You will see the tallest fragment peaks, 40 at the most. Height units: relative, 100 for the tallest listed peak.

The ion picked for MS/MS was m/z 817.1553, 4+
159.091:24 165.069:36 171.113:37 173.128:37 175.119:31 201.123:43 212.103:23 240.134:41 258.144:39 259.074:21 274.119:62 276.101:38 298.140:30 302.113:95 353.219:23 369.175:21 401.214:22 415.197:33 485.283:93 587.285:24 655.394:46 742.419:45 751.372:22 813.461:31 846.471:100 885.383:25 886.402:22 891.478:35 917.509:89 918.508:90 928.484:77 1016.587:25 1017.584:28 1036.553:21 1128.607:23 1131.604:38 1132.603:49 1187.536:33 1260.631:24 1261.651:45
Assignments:
175.119	y_1
485.283	y_4
655.394	y_6
742.419	y_7
813.461	y_8
928.484	y_9
1128.607	y_11
302.113	b_2
415.197	b_3
1187.536	b_10
885.383	b_16++
274.119	a_2
159.091	immonium W
Top candidate: DWLAEAERSEPNDANAIALATVDASGLPNVR
How sure: 90%
Mods: none
Monoisotopic mass: 3264.6011 Da
Error: -2.8 ppm
Explained intensity: 38%
Cleavages seen: 11 of 30
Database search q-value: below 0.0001
Protein match: Pyridoxine/pyridoxamine 5'-phosphate oxidase (pdxH, Q5LRI7)
Probable co-eluting peptide: GISLEDVAPEAFAALK (2+, m/z 815.94): b_2 171.113, b_3 258.144, y_8 846.471, y_9 917.509, y_11 1131.604

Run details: Organisms in this study: Alteromonas macleodii and Ruegeria pomeroyi DSS-3. Experimental condition: strain: DSS-3; material: cells; medium: glucose + acetate. The peptides come from proteins digested with trypsin. Tandem mass spectra were obtained on Orbitrap Fusion.